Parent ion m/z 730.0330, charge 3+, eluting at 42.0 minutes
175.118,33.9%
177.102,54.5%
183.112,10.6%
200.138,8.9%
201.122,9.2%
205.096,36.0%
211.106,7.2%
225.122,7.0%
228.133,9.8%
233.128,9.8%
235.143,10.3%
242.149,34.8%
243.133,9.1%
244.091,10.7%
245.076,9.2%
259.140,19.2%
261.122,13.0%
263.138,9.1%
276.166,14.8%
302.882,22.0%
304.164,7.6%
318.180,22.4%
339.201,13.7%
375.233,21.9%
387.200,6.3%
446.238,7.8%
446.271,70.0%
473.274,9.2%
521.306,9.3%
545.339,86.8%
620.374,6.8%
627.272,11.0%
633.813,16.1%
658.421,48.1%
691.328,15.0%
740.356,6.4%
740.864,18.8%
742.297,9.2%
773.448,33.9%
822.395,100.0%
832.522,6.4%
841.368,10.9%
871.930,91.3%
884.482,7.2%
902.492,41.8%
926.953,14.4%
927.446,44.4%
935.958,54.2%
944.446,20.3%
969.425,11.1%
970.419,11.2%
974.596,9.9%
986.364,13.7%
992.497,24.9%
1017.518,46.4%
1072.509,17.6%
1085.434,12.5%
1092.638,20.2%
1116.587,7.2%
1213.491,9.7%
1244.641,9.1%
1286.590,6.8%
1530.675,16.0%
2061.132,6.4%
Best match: GFIQVYVDQVDEDIVAVTR, carrying a sodium ion in place of a proton (+21.982 Da) at an undetermined site
Confidence in the match: high, 90%
Organism: Mus musculus | Neutral mass: 2187.077 Da
Assigned peaks: {"y1": 175.118, "a2": 177.102, "int(VT-H2O)": 183.112, "int(QV-CO)": 200.138, "int(VT)": 201.122, "b2": 205.096, "int(QV)": 228.133, "int(VY-CO)": 235.143, "int(IQ)": 242.149, "int(DE)": 245.076, "y2-NH3": 259.140, "int(VY)": 263.138, "y2": 276.166, "b3": 318.180, "y3": 375.233, "b4": 446.238, "y4": 446.271, "y5": 545.339, "y6": 658.421, "y12 2+": 691.328, "y13 2+": 740.864, "y7": 773.448, "y14 2+": 822.395, "y15 2+": 871.930, "y8-H2O": 884.482, "y8": 902.492, "y16-H2O 2+": 926.953, "y16-NH3 2+": 927.446, "y16 2+": 935.958, "b8": 944.446, "y17 2+": 992.497, "y9": 1017.518, "b9": 1072.509, "y10": 1116.587, "y11": 1244.641, "b11": 1286.590, "b13": 1530.675}

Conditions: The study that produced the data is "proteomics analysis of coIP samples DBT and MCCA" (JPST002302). Species sampled: Mus musculus. Sample conditions: treatment: anti-DBT antibody pull-down. Cleaved with trypsin. Instrument used: Q Exactive. Fragmentation used: HCD.